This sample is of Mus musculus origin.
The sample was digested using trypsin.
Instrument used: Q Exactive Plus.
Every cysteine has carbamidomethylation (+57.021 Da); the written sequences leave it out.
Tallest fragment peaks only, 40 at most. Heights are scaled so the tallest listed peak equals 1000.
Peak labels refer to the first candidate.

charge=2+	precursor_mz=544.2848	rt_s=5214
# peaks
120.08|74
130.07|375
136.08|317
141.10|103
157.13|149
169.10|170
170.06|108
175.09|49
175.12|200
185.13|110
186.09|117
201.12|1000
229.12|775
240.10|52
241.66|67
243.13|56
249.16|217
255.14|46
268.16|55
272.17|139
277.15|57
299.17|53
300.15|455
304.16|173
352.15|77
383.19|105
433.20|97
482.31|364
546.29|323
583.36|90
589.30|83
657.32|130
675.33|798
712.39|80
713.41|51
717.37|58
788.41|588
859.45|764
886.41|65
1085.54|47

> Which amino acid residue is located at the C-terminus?
R (arginine).

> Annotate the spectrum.
y1 +R (175.12), y2 +E (304.16), y3 +E (433.20), y4 +I (546.29), y5 +E (675.33), y6 +I (788.41), y7 +A (859.45), b2 +DL (229.12), b3 +A (300.15), y5-H2O (657.32), a2 (201.12), int(LA-CO) (157.13), int(LA) (185.13), int(IE) (243.13)

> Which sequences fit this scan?
1) DLAIEIEER [0.99]